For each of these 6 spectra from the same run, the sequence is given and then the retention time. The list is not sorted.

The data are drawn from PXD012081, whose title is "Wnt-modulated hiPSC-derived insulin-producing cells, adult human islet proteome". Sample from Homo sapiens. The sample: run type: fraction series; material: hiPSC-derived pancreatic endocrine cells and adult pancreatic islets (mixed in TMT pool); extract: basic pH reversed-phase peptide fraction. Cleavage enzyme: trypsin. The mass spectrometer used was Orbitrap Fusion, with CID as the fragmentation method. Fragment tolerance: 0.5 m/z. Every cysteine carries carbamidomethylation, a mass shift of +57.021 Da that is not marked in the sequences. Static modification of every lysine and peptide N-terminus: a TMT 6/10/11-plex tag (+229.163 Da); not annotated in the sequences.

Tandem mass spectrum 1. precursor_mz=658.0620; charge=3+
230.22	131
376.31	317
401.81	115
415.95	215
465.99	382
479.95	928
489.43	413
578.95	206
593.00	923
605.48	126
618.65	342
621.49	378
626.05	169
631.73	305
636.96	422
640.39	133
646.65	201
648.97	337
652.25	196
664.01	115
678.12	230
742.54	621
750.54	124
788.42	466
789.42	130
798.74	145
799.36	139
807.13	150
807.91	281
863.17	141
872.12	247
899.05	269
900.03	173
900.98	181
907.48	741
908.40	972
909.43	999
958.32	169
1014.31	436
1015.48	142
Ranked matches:
1. ENKQPEGLELK - 99%
Peak labels: 376.31 -> y1, 489.43 -> y2, 618.65 -> y3, 788.42 -> y5, 750.54 -> y9^2, 807.91 -> y10^2, 415.95 -> b3^2, 479.95 -> b4^2, 593.00 -> b6^2, 621.49 -> b7^2, 678.12 -> b8^2, 742.54 -> b9^2, 798.74 -> y10-H2O^2 or b10^2, 652.25 -> prec-H2O^3, 789.42 -> y5 iso1
Retention time: 60.7 min

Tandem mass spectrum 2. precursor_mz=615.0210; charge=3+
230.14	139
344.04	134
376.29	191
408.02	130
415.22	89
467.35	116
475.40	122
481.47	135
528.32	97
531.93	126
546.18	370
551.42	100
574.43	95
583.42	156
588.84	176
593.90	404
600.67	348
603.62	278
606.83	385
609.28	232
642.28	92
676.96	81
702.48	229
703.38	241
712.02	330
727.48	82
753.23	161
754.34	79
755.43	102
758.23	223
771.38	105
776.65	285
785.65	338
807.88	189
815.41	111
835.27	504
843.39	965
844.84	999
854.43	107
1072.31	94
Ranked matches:
1. VKQFEGSTSFVR - 99%
Peak labels: 753.23 -> y7, 758.23 -> y11^2, 344.04 -> b2^2, 408.02 -> b3^2, 481.47 -> b4^2, 546.18 -> b5^2, 574.43 -> b6^2, 712.02 -> b9^2, 785.65 -> b10^2, 835.27 -> b11^2, 776.65 -> b10-H2O^2, 754.34 -> y7 iso1
Retention time: 72.5 min

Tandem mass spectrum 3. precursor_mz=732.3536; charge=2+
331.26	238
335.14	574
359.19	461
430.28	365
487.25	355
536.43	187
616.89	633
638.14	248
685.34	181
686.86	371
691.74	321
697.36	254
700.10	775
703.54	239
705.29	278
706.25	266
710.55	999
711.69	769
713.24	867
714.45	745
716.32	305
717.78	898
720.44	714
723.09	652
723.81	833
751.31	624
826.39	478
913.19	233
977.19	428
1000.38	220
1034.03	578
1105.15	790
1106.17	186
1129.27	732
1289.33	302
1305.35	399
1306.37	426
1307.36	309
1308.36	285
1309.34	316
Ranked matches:
1. EAGPELSSECR - 99%
Peak labels: 335.14 -> y2, 638.14 -> y5, 751.31 -> y6, 977.19 -> y8, 1105.15 -> y10, 359.19 -> b1, 430.28 -> b2, 487.25 -> b3, 713.24 -> b5, 826.39 -> b6, 913.19 -> b7, 1000.38 -> b8, 1289.33 -> b10, 331.26 -> a1, 685.34 -> a5, 723.09 -> prec-H2O^2, 1106.17 -> y10 iso1
Retention time: 27.4 min

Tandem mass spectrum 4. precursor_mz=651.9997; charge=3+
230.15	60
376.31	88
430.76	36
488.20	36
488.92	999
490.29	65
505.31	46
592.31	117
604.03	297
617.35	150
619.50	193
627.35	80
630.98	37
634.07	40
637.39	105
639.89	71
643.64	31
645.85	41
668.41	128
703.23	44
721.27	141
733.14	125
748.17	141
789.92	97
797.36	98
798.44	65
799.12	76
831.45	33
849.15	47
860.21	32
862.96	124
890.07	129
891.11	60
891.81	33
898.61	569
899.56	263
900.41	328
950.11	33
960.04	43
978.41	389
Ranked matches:
1. MEEETEVRESEK - 99%
Peak labels: 376.31 -> y1, 505.31 -> y2, 592.31 -> y3, 721.27 -> y4, 488.92 -> y6^2, 604.03 -> y8^2, 668.41 -> y9^2, 733.14 -> y10^2, 797.36 -> y11^2, 490.29 -> b2, 619.50 -> b3, 748.17 -> b4, 978.41 -> b6, 617.35 -> b8^2, 789.92 -> b11^2, 488.20 -> y2-NH3, 831.45 -> b5-H2O
Retention time: 33.8 min

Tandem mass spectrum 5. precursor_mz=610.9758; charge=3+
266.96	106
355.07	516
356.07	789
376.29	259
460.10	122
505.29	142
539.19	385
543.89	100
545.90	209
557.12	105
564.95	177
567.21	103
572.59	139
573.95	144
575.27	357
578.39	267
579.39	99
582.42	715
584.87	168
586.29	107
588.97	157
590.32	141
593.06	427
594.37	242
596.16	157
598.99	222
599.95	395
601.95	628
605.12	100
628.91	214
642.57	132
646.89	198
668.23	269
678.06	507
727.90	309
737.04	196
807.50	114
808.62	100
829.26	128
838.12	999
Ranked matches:
1. ESETSREDEYK - 99%
Peak labels: 376.29 -> y1, 539.19 -> y2, 668.23 -> y3, 578.39 -> y7^2, 628.91 -> y8^2, 737.04 -> y10^2, 575.27 -> b3, 460.10 -> b6^2, 582.42 -> b8^2, 646.89 -> b9^2, 557.12 -> b3-H2O, 605.12 -> prec-H2O^3
Retention time: 23.8 min

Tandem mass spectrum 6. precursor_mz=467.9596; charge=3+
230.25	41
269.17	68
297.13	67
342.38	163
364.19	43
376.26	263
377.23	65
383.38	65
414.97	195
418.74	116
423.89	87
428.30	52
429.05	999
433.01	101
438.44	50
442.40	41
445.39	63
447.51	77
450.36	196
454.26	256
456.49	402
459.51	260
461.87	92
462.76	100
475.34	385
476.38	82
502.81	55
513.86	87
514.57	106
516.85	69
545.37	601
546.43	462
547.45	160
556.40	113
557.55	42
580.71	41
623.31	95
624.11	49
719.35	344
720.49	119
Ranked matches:
1. NVIYHAVK - 98%
Peak labels: 376.26 -> y1, 475.34 -> y2, 546.43 -> y3, 342.38 -> y4^2, 423.89 -> y5^2, 556.40 -> b3, 719.35 -> b4, 429.05 -> b5^2, 513.86 -> b7^2, 377.23 -> y1 iso1, 476.38 -> y2 iso1, 547.45 -> y3 iso1, 557.55 -> b3 iso1, 720.49 -> b4 iso1
Retention time: 46.2 min